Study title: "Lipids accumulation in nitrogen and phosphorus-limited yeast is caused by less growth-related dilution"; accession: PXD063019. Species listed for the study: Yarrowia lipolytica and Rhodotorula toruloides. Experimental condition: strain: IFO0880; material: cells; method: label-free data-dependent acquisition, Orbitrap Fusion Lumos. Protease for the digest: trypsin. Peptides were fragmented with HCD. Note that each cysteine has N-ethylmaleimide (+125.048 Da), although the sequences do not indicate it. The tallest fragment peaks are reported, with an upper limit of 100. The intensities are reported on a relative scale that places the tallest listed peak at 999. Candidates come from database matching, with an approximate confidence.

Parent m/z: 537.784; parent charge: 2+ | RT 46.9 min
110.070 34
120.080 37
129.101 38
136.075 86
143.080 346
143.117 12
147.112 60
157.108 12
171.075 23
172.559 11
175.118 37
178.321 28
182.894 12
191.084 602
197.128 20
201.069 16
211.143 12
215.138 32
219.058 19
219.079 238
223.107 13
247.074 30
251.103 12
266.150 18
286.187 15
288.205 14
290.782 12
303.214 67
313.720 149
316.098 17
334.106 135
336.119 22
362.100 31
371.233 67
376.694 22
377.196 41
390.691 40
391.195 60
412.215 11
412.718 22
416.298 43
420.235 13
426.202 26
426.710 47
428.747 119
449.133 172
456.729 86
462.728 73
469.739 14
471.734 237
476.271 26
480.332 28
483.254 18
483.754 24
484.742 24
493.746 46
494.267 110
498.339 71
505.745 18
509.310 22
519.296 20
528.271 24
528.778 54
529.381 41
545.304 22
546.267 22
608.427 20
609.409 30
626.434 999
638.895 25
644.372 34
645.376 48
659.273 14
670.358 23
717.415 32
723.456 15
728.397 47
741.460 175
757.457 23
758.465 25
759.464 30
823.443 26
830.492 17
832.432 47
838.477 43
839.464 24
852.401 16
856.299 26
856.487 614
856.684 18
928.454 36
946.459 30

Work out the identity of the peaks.
m/z 147.112: y_1
m/z 303.214: y_2
m/z 416.298: y_3
m/z 529.381: y_4
m/z 626.434: y_5
m/z 313.720: y_5^2+
m/z 741.460: y_6
m/z 371.233: y_6^2+
m/z 856.487: y_7
m/z 428.747: y_7^2+
m/z 494.267: y_8^2+
m/z 219.079: b_2
m/z 334.106: b_3
m/z 449.133: b_4
m/z 659.273: b_6
m/z 928.454: b_8
m/z 129.101: y_1-18
m/z 286.187: y_2-17
m/z 609.409: y_5-17
m/z 723.456: y_6-18
m/z 838.477: y_7-18
m/z 839.464: y_7-17
m/z 420.235: y_7-17^2+
m/z 201.069: b_2-18
m/z 316.098: b_3-18
m/z 191.084: a_2
m/z 528.778: precursor-18^2+
m/z 211.143: int PL
m/z 247.074: int MD
m/z 362.100: int MDD
m/z 480.332: int PLIR

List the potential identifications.
SMDDPLIRK (prob. 99%)

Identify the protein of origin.
Pentafunctional AROM polypeptide (RHTO0S_08e04588g, A0A061B2K6, Rhodotorula toruloides), residues 337 to 345; number of other genes with the same peptide: 2.

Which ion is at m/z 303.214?
m/z 303.214 is labelled y_2, which refers to the last 2 residues (RK), charge 1+.

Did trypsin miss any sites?
1 left uncut: after R8.